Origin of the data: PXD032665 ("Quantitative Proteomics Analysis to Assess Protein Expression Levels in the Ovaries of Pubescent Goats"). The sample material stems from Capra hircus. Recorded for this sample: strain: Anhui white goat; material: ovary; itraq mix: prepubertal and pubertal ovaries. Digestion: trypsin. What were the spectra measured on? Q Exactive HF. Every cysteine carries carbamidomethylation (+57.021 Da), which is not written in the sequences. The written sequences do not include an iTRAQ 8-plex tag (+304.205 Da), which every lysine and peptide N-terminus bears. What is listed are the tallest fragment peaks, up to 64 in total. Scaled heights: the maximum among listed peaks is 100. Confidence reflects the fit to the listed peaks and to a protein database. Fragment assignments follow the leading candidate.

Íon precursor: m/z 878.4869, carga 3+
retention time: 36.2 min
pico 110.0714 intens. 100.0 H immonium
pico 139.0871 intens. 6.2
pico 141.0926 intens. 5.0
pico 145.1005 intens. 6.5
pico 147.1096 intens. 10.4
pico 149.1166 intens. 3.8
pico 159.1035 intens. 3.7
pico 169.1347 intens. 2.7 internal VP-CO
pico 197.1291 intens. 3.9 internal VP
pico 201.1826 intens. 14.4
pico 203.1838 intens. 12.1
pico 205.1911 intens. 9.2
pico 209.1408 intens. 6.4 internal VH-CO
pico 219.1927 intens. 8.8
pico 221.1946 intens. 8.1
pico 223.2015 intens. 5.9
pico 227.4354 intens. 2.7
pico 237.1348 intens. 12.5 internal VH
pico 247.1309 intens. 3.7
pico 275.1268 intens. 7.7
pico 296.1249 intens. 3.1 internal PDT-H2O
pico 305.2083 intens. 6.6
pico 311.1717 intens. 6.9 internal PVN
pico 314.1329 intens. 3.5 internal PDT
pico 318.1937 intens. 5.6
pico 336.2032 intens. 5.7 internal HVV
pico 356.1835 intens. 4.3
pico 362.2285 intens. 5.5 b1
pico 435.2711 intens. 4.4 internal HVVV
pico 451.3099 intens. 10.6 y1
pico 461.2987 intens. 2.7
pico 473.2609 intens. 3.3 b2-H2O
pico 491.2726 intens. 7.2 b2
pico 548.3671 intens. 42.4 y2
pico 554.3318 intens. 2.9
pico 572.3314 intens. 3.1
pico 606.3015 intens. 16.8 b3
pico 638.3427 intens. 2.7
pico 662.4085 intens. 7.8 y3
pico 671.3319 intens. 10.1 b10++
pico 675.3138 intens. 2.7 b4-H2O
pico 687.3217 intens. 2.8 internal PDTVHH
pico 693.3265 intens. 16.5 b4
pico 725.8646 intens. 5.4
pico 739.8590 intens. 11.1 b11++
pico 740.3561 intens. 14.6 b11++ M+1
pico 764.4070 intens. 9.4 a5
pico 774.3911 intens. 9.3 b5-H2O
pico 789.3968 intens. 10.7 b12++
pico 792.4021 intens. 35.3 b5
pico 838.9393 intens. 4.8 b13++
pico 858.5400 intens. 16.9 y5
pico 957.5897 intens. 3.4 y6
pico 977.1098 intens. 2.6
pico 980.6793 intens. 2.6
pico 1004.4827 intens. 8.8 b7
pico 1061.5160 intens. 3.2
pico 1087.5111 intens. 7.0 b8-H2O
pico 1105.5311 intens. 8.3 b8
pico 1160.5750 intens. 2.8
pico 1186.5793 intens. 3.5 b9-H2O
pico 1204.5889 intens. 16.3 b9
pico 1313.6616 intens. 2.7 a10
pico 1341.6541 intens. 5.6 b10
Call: GEDSVPDTVHHVVVPVNPK
Estimated confidence: 99%
Lower-ranked matches: none
Modifications: only the fixed ones | Chemical formula: C103[13C]14H189N31[15N]2O35 | Precursor mass error: -1.7 ppm | Share of listed intensity explained: 74% | Cleavages seen: 16 of 18 | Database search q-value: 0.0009 | Species: Capra hircus | Measured neutral mass: 2632.439 Da | Order not shown by the fragments: P6-D7, P15-V16